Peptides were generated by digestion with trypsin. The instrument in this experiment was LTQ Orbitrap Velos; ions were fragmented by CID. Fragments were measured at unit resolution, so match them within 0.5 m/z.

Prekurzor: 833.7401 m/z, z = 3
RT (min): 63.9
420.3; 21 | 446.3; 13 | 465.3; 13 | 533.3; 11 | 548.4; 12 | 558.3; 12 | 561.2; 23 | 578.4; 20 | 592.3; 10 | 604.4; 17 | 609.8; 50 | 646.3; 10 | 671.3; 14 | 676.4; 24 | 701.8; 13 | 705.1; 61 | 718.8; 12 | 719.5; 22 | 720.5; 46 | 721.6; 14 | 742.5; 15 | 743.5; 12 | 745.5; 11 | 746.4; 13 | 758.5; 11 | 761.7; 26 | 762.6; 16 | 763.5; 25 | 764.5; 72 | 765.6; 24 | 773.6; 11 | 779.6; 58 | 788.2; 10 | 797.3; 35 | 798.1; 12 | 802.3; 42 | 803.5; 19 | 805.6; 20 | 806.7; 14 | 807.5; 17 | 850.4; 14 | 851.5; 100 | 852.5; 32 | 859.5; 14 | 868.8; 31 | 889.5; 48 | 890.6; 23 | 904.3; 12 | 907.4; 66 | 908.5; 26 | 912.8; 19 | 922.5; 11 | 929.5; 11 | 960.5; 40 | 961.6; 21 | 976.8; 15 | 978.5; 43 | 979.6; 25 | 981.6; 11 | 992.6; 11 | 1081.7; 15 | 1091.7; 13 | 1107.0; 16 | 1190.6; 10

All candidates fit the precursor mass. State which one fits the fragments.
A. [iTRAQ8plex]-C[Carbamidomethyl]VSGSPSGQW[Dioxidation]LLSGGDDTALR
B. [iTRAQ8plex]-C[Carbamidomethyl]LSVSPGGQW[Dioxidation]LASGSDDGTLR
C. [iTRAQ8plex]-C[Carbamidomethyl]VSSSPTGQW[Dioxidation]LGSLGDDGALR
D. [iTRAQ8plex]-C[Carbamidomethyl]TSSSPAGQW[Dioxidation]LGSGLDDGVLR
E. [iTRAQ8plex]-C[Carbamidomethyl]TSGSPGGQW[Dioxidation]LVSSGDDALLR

B; [iTRAQ8plex]-C[Carbamidomethyl]LSVSPGGQW[Dioxidation]LASGSDDGTLR.

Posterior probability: 0.90
Fragment assignments:
y4+	446.3
b1+	465.3
y5+	561.2
b2+	578.4
y6+	676.4
b10++	705.1
y13++	719.5
y7-H2O+	745.5
b4-H2O+ or y7-NH3+	746.4
b11++	761.7
y7+	763.5
b4+	764.5
b4+ M+1	765.6
b12++	797.3
b5+	851.5
b5+ M+1	852.5
y17++	868.8
y9-H2O+	889.5
y9-H2O+ M+1	890.6
y9+	907.4
y9+ M+1	908.5
b15++	912.8
y10+	978.5
y10+ M+1	979.6
y11+	1091.7
b9+	1190.6